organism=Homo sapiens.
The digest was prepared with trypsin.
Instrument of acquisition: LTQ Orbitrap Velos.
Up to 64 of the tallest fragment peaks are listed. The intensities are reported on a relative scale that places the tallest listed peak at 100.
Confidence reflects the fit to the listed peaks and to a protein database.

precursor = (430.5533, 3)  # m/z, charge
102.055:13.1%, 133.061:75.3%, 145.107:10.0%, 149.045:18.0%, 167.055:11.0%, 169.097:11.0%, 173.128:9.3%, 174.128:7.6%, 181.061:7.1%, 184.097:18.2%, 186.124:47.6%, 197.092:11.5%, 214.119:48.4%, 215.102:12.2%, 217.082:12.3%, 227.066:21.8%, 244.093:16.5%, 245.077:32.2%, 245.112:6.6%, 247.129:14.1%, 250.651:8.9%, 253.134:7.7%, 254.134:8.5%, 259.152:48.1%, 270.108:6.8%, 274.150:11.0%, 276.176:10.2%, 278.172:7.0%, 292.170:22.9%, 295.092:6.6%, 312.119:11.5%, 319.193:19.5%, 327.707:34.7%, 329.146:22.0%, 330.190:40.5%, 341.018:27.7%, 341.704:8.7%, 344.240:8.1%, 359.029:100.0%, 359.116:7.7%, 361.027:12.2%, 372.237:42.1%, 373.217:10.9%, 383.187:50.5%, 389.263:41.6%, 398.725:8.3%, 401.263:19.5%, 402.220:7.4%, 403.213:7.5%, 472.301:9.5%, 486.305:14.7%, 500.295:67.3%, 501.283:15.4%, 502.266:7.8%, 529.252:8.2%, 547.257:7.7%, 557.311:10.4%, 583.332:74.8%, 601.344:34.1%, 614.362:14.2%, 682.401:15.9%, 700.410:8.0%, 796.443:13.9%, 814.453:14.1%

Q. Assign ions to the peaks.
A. y1 133.061, b1 259.152, b2 372.237, b3 500.295, b4 601.344, b5 700.410, b6 814.453, y2-H2O 244.093, y2-NH3 245.077, y3-H2O 359.116, b4-H2O 583.332, b5-H2O 682.401, b6-H2O 796.443, a2 344.240, a3 472.301, internal NVD 329.146, immonium E 102.055

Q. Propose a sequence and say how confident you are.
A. {"[iTRAQ4plex]-NLQTVNVDEN": "99%"}